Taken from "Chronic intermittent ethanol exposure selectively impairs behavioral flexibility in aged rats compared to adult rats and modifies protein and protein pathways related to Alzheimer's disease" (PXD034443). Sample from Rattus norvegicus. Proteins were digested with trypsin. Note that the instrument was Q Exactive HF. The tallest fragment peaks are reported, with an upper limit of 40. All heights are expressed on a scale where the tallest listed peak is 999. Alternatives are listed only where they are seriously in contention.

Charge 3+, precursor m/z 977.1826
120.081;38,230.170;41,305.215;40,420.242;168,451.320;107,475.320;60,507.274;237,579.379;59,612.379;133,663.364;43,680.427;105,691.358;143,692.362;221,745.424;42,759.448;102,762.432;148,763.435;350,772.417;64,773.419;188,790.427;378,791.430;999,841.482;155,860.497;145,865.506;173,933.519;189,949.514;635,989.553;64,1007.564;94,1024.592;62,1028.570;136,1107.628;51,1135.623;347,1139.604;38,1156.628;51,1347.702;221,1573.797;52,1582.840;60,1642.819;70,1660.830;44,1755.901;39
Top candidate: (+304.21)-VAHFTFQPDPESLQYGQTQK(+304.21) - 99%
Mods: a TMTpro tag on the N-terminus and a TMTpro tag on K20; Molecular formula: C121[13C]14H203N29[15N]4O39; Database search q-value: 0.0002; From protein: 2-oxoisovalerate dehydrogenase subunit beta, mitochondrial (Bckdhb, P35738); Organism: Rattus norvegicus; Precursor neutral mass: 2928.526 Da
Assignments: 1135.623: b7; 1347.702: b9; 865.506: y5; 860.497: b5; 1028.570: y6; 612.379: b3; 451.320: y1; 680.427: y3; 759.448: b4; 1007.564: b6; 1642.819: b12-H2O; 989.553: b6-H2O; 475.320: b2; 1582.840: y11; 579.379: y2; 1573.797: b11; 1107.628: a7; 1156.628: y7; 1660.830: b12; 305.215: whole tag; 1755.901: b13-H2O; 1139.604: y7-NH3; 120.081: imm. F